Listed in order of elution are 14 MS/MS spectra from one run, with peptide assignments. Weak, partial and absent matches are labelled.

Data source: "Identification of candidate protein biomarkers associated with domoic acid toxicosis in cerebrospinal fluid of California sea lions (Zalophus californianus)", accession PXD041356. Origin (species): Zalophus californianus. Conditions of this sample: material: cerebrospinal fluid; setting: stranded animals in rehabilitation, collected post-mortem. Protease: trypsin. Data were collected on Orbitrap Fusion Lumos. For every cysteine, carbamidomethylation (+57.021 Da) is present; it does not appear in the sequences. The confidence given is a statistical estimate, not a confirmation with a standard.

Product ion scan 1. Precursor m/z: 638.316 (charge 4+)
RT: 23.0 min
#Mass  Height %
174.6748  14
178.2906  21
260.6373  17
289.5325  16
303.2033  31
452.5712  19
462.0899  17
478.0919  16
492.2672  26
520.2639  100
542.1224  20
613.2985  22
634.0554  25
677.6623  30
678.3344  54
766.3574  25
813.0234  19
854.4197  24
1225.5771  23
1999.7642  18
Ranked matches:
1) REPHPPEPEKQPPQHSSSSN(deam)GVK (60%)
2) something else (40%)
Fragment matches: 260.6373: b4++ | 303.2033: y3 | 492.2672: a4 | 520.2639: b4 | 613.2985: y12++ | 634.0554: p-NH3++++ | 677.6623: y19+++ | 766.3574: y8 | 854.4197: y16++ | 1225.5771: y12

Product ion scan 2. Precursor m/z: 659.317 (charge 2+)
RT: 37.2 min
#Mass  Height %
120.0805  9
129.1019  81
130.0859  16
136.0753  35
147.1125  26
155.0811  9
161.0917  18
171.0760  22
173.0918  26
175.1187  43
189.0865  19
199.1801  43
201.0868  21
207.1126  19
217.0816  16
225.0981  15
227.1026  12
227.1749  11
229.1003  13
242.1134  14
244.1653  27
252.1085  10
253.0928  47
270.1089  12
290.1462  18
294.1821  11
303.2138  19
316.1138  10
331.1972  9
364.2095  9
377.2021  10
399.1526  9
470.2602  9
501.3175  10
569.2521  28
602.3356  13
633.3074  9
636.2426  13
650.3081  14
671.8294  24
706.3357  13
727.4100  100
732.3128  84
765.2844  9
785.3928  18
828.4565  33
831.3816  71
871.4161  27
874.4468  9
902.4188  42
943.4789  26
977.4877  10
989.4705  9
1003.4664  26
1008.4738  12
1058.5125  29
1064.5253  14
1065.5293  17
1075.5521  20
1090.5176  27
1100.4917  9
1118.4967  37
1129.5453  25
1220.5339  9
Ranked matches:
1) TSADDTPEVLNR (99%)
Formula: C53H88N16O23
Cleavages seen: 7 of 11
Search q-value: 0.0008
Taxon: Zalophus californianus
Order not shown by the fragments: T1-S2, P7-E8, V9-N11
Fragment matches: 161.0917: a2 | 171.0760: b2-H2O | 175.1187: y1 | 189.0865: b2 | 242.1134: b3-H2O | 364.2095: y6++ | 501.3175: y4 | 650.3081: p-H2O++ | 727.4100: y6 | 828.4565: y7 | 943.4789: y8 | 1058.5125: y9 | 1129.5453: y10

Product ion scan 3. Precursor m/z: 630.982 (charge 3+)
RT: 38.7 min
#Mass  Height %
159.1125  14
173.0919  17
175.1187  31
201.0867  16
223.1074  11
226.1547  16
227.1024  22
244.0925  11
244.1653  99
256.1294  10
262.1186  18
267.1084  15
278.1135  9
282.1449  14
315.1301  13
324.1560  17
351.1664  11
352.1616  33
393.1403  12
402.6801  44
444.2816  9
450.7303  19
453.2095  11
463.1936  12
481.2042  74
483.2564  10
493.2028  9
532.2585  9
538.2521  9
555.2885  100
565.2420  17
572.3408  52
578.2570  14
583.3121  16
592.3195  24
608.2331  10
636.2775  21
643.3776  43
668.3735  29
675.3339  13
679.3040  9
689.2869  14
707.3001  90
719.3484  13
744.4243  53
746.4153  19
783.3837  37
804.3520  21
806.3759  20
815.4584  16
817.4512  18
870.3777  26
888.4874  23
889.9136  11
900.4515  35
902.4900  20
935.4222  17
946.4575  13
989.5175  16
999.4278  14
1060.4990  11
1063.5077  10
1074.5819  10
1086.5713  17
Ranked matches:
1) VN(deam)HEPEPPSSATAGASLPK selected as M+1 (90%)
Formula: C81H128N22O30
Cleavages seen: 13 of 18
Taxon: Zalophus californianus
Order not shown by the fragments: V1-H3, G14-A15, S16-L17, P18-K19
Fragment matches: 173.0919: internal AT | 226.1547: y2-H2O | 227.1024: internal EP | 244.1653: y2 | 267.1084: internal HE | 282.1449: internal PPS | 324.1560: internal PEP | 352.1616: b3 | 402.6801: b7++ | 444.2816: y4 | 453.2095: a4 | 463.1936: b4-H2O | 481.2042: b4 | 493.2028: internal HEPE | 565.2420: b11-NH3++ | 572.3408: y6 | 578.2570: b5 | 583.3121: y13-H2O++ | 592.3195: y13++ | 643.3776: y7 | 679.3040: b14-H2O++ | 689.2869: b6-H2O | 707.3001: b6 | 744.4243: y8 | 804.3520: b7 | 815.4584: y9 | 902.4900: y10 | 989.5175: y11 | 1086.5713: y12

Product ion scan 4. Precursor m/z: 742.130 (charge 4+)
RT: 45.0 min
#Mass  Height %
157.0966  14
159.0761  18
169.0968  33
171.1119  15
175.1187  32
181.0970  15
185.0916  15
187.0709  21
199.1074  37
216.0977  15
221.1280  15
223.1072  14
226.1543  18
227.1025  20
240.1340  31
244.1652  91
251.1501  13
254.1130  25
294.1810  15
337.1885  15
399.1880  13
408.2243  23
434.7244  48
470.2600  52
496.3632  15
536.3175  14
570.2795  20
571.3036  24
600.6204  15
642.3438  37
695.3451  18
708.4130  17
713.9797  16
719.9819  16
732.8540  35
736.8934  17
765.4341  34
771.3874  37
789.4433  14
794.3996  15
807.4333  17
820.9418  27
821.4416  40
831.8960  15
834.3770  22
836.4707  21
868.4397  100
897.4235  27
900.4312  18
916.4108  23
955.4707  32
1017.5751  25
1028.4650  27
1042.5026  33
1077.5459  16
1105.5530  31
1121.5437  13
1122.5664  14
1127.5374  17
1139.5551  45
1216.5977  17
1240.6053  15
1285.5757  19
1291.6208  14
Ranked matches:
1) ADPTLLN(deam)NHSNLKPAPAAPSSPEATPEPK (30%)
2) ADPTLLNN(deam)HSNLKPAPAAPSSPEATPEPK (30%)
3) ADPTLLNNHSN(deam)LKPAPAAPSSPEATPEPK (25%)
4) something else (15%)
Same sequence; the site is what is uncertain.
Taxon: Zalophus californianus
Fragment matches (first sequence): 159.0761: a2 | 187.0709: b2 | 226.1543: y2-H2O | 240.1340: internal APA | 244.1652: y2 | 337.1885: internal PAPA | 399.1880: internal PEAT | 408.2243: internal PAPAA | 434.7244: y8++ | 470.2600: y4 | 570.2795: y11++ | 571.3036: y5 | 642.3438: y6 | 771.3874: y7 | 868.4397: y8 | 955.4707: y9 | 1042.5026: y10 | 1121.5437: y11-H2O | 1139.5551: y11 | 1291.6208: b12

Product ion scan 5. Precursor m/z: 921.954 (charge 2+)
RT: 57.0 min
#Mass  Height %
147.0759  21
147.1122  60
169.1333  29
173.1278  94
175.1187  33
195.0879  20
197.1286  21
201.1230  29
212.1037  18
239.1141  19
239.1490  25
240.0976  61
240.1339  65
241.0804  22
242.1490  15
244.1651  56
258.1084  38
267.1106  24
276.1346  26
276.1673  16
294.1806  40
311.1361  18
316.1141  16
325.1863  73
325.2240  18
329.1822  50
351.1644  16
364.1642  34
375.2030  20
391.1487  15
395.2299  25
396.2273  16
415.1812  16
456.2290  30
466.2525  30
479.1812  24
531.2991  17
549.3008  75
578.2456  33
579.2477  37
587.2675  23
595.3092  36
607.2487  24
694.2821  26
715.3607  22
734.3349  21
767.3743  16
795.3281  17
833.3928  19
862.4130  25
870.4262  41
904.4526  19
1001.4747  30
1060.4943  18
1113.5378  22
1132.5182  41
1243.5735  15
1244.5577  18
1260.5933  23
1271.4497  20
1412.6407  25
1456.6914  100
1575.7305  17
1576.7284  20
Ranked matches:
1) EQKPVQMMFQEATFK selected as M+1 (99%)
Formula: C82H128N20O24S2
Cleavages seen: 10 of 14
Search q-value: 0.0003
Taxon: Zalophus californianus
Order not shown by the fragments: E1-Q2, P4-V5, F9-Q10, E11-A12
Fragment matches: 147.1122: y1 | 240.0976: b2-H2O | 241.0804: b2-NH3 | 258.1084: b2 | 294.1806: y2 | 325.1863: internal PVQ | 325.2240: internal KPV | 391.1487: internal QMM | 395.2299: y3 | 456.2290: internal PVQM | 587.2675: internal PVQMM | 595.3092: y5 | 734.3349: internal PVQMMF | 870.4262: y7 | 1001.4747: y8 | 1132.5182: y9 | 1260.5933: y10 | 1456.6914: y12

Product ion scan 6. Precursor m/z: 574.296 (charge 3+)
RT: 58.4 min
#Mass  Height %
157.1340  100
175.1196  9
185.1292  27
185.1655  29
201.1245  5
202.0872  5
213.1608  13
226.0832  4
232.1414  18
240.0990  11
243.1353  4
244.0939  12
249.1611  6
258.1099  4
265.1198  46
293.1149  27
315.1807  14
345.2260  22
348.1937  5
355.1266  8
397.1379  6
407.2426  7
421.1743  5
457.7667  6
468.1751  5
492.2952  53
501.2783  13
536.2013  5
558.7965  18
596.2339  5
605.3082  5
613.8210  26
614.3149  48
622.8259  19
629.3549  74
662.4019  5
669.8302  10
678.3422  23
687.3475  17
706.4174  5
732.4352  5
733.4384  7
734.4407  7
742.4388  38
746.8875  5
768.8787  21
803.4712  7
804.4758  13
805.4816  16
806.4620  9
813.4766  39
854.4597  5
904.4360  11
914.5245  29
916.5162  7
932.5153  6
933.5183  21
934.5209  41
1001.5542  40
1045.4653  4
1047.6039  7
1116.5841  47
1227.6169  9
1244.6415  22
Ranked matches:
1) AIYEQDSTALHFLGR (99%)
Formula: C77H117N21O24
Cleavages seen: 13 of 14
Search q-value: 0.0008
Taxon: Zalophus californianus
Order not shown by the fragments: A1-I2
Fragment matches: 157.1340: a2 | 175.1196: y1 | 185.1292: b2 | 232.1414: y2 | 240.0990: internal EQ-H2O | 244.0939: internal QD | 258.1099: internal EQ | 265.1198: internal YE-CO | 293.1149: internal YE | 315.1807: y5++ | 345.2260: y3 | 348.1937: b3 | 407.2426: y7++ | 421.1743: internal YEQ | 457.7667: y8++ | 492.2952: y4 | 501.2783: y9++ | 536.2013: internal YEQD | 558.7965: y10++ | 613.8210: y11-H2O++ | 614.3149: y11-NH3++ | 622.8259: y11++ | 629.3549: y5 | 678.3422: y12-H2O++ | 687.3475: y12++ | 742.4388: y6 | 768.8787: y13++ | 813.4766: y7 | 914.5245: y8 | 1001.5542: y9 | 1116.5841: y10 | 1227.6169: y11-NH3 | 1244.6415: y11

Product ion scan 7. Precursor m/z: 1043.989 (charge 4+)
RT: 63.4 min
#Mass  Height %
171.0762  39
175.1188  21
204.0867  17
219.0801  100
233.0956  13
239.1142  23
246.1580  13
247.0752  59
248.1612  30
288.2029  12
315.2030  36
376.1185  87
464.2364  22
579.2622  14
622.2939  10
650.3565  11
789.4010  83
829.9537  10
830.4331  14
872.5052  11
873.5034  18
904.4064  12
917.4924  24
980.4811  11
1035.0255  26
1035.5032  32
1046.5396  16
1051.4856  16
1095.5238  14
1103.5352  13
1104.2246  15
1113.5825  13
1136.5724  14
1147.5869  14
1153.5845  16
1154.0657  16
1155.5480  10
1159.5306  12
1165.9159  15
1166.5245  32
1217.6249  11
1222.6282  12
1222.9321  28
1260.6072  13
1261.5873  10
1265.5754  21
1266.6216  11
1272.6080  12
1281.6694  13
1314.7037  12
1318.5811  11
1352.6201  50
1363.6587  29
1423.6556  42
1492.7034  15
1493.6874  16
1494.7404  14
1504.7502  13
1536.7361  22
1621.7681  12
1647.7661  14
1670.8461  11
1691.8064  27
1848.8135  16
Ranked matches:
1) DMEMGN(deam)SVIEENEMKKPYQLIAQESETEKPIDSETK selected as M+1 (45%)
2) DMEMGNSVIEEN(deam)EMKKPYQLIAQESETEKPIDSETK selected as M+1 (40%)
3) DMEMGNSVIEENEMKKPYQLIAQESETEKPIDSETK selected as M+2 (5%)
Deamidation and a 13C precursor both add about 1 Da.
Taxon: Zalophus californianus
Fragment matches (first sequence): 219.0801: a2 | 247.0752: b2 | 248.1612: y2 | 376.1185: b3 | 464.2364: y4 | 579.2622: y5 | 789.4010: y7 | 917.4924: y8 | 1046.5396: y9 | 1147.5869: y10 | 1153.5845: y20++ | 1217.6249: y21++ | 1281.6694: y22++ | 1363.6587: y12 | 1492.7034: y13 | 1691.8064: y15

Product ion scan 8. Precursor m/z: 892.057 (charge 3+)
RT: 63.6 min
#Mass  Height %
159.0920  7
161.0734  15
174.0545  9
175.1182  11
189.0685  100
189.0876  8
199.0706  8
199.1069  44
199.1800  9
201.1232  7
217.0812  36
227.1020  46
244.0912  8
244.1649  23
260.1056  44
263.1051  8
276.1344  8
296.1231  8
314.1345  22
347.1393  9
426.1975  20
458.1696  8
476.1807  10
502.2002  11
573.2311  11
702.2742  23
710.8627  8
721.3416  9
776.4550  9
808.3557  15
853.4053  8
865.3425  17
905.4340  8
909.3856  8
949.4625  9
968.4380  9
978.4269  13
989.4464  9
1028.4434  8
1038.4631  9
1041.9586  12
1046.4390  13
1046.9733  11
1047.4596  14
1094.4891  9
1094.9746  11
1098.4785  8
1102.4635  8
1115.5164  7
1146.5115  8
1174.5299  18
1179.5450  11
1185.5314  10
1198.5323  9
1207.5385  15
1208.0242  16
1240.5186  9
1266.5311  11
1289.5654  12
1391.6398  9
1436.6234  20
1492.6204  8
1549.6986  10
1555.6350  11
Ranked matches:
1) MGAPESGMAEYLFDKHTLGNSDSES selected as M+1 (90%)
Formula: C112H169N29O43S2
Cleavages seen: 10 of 24
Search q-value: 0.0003
Order not shown by the fragments: M1-G2, P4-E5, G7-Y11, T17-S25
Fragment matches: 161.0734: a2 | 189.0685: b2 | 217.0812: y2-H2O | 260.1056: b3 | 296.1231: internal PES-H2O | 314.1345: internal PES | 347.1393: internal SGMA | 573.2311: b6 | 909.3856: y9 | 1028.4434: y10-H2O | 1041.9586: y19-H2O++ | 1046.4390: y10 | 1094.4891: y20++ | 1174.5299: y11 | 1198.5323: y22-H2O++ | 1207.5385: y22++ | 1289.5654: y12 | 1436.6234: y13 | 1549.6986: y14

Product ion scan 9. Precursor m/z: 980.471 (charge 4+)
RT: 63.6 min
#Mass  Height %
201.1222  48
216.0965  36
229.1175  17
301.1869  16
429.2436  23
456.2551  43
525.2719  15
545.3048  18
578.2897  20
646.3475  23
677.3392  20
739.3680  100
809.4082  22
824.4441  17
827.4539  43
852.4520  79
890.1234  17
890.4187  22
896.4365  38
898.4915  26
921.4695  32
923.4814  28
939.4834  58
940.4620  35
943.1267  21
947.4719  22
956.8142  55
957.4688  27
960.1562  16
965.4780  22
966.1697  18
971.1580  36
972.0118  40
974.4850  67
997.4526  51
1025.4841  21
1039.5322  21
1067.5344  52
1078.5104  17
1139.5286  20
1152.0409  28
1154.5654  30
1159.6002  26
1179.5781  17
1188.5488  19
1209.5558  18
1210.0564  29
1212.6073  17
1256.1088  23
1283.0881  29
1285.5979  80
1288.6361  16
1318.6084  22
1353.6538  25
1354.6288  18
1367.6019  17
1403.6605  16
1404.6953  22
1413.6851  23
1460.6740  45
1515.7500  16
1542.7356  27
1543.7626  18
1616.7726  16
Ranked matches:
1) DLARPGEISQSQAFDFEFTHVEKPYESYTGQNVK selected as M+1 (90%)
2) DLARPGEISQSQ(deam)AFDFEFTHVEKPYESYTGQNVK (5%)
Deamidation and a 13C precursor both add about 1 Da.
Formula: C175H257N45O58
Cleavages seen: 22 of 33
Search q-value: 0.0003
Taxon: Zalophus californianus
Order not shown by the fragments: D1-L2, A3-R4, P5-E7, E17-F18, T19-V21, G30-K34
Fragment matches (first sequence): 201.1222: a2 | 216.0965: internal SQ | 229.1175: b2 | 456.2551: b4 | 525.2719: b10-H2O++ | 545.3048: y5 | 646.3475: y6 | 677.3392: b13++ | 739.3680: b7 | 809.4082: y7 | 852.4520: b8 | 896.4365: y8 | 921.4695: b9-H2O | 939.4834: b9 | 940.4620: y16++ | 1025.4841: y9 | 1067.5344: b10 | 1078.5104: y18++ | 1152.0409: y19++ | 1154.5654: b11 | 1188.5488: y10 | 1209.5558: y20++ | 1210.0564: y20++ M+1 | 1283.0881: y21++ | 1285.5979: y11 | 1318.6084: y22++ | 1353.6538: b13 | 1413.6851: y12 | 1542.7356: y13

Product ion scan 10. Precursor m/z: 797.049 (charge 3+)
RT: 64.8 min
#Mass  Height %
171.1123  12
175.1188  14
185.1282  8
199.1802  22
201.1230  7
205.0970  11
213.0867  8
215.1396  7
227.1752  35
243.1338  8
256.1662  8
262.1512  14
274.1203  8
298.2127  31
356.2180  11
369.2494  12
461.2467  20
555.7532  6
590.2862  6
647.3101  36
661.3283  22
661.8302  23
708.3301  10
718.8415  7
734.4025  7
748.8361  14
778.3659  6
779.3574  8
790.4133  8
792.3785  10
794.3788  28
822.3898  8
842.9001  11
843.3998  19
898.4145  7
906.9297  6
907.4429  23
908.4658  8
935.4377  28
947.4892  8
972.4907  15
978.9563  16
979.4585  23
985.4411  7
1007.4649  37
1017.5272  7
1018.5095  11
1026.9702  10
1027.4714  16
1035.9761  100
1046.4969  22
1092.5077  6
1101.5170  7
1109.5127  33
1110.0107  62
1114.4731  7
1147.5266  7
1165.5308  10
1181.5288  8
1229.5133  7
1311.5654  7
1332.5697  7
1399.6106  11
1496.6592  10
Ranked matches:
1) GLFGGSGQTFDREELFGEASAGR selected as M+1 (99%)
Formula: C103H154N30O36
Cleavages seen: 15 of 22
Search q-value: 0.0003
Taxon: Zalophus californianus
Order not shown by the fragments: G1-L2, R12-L15, A19-G22
Fragment matches: 171.1123: b2 | 175.1188: y1 | 205.0970: internal FG | 215.1396: internal EL-CO | 243.1338: internal EL | 461.2467: y5 | 590.2862: y6 | 647.3101: y7 | 661.3283: y12++ | 661.8302: y12++ M+1 | 718.8415: y13++ | 792.3785: y14++ | 794.3788: y8 | 842.9001: y15++ | 843.3998: y15++ M+1 | 898.4145: y16-NH3++ | 906.9297: y16++ | 935.4377: y17++ | 978.9563: y18++ | 979.4585: y18++ M+1 | 1007.4649: y19++ | 1026.9702: y20-H2O++ | 1027.4714: y20-NH3++ | 1035.9761: y20++ | 1109.5127: y21++ | 1110.0107: y21++ M+1 | 1147.5266: y11-H2O

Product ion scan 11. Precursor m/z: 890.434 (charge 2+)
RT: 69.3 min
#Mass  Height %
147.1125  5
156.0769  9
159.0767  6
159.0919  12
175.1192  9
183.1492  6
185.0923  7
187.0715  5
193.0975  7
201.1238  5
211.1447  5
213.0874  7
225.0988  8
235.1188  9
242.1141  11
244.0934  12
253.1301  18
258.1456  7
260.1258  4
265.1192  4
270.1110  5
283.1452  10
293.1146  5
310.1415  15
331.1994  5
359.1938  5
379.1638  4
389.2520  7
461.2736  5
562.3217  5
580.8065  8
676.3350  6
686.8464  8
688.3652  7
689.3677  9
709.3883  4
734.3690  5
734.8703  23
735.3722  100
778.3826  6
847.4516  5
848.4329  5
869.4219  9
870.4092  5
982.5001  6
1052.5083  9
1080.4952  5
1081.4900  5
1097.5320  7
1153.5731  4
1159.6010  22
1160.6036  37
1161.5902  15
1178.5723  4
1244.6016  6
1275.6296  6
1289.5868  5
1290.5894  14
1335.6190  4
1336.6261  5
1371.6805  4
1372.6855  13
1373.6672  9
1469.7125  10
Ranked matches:
1) FYPPDPSQLTEDLTR selected as M+1 (90%)
Formula: C80H119N19O27
Cleavages seen: 7 of 14
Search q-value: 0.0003
Taxon: Zalophus californianus
Order not shown by the fragments: F1-Y2, P4-D5, P6-Q8, T10-D12, L13-T14
Fragment matches: 175.1192: y1 | 283.1452: a2 | 389.2520: y3 | 734.3690: y6 | 734.8703: y13++ | 735.3722: y13++ M+1 | 847.4516: y7 | 1159.6010: y10 | 1160.6036: y10 M+1 | 1371.6805: y12 | 1372.6855: y12 M+1

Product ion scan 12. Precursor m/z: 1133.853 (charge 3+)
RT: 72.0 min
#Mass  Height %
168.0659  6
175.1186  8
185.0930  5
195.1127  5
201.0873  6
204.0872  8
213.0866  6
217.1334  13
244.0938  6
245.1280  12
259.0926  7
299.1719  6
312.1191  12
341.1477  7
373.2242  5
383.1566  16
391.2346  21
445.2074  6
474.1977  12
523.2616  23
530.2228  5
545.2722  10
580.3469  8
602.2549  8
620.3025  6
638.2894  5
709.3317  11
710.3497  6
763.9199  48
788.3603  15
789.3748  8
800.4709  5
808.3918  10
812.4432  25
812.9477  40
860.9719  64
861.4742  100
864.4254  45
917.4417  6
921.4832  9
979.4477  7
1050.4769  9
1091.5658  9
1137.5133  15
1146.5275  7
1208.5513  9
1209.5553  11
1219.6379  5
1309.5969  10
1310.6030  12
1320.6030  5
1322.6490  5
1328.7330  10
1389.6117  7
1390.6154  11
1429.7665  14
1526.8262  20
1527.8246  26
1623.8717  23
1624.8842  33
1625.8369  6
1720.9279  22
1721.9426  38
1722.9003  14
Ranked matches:
1) GADPFKGDPFQNDPFAEQQTASADPFGGDPFK selected as M+1 (85%)
2) something else (15%)
Formula: C153H212N38O51
Cleavages seen: 12 of 31
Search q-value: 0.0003
Taxon: Zalophus californianus
Order not shown by the fragments: G1-D3, F5-D8, P9-D13, P14-Q19, P25-F26, G27-D29, P30-K32
Fragment matches: 244.0938: b3 | 341.1477: b4 | 373.2242: y3-H2O | 391.2346: y3 | 545.2722: y5-H2O | 620.3025: y6 | 788.3603: b8 | 864.4254: y8 | 979.4477: y9 | 1050.4769: y10 | 1137.5133: y11 | 1208.5513: y12 | 1209.5553: y12 M+1 | 1309.5969: y13 | 1310.6030: y13 M+1 | 1389.6117: b13 | 1390.6154: b13 M+1

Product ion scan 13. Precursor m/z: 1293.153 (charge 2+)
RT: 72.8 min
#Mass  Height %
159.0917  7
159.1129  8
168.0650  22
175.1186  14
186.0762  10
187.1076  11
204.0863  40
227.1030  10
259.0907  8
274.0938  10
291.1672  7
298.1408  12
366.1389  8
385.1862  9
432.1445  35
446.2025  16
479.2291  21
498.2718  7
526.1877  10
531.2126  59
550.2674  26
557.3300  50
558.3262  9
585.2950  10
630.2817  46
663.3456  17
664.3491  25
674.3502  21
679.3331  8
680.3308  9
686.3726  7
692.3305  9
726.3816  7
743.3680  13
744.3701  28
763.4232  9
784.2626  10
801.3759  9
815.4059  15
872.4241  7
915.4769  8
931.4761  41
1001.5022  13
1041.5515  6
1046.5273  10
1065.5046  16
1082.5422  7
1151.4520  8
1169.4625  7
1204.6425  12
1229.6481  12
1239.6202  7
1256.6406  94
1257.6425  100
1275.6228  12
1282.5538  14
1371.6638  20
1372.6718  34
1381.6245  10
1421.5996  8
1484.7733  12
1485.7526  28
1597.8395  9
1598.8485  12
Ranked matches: no peptide assigned

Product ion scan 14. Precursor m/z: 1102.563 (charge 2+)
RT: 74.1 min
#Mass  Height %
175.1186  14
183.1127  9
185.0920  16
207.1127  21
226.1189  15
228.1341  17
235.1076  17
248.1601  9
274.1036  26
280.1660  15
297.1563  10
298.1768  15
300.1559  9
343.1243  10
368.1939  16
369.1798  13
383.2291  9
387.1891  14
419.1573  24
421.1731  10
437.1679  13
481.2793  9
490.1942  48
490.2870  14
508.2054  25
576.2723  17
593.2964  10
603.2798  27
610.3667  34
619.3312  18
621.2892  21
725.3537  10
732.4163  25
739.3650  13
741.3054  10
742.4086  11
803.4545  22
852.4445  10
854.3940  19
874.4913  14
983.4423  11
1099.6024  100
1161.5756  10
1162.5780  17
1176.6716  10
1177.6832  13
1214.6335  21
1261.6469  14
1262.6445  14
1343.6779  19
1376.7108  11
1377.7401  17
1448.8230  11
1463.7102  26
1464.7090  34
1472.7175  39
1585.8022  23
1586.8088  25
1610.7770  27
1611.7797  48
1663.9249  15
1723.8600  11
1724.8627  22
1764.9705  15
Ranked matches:
1) PSPSLLFSDVYQEMPPQLR (70%)
2) something else (30%)
Fragment matches: 175.1186: y1 | 185.0920: b2 | 369.1798: b4 | 610.3667: y5 | 742.4086: b7 | 852.4445: y7-H2O | 1161.5756: y9 | 1463.7102: b13 | 1464.7090: b13 M+1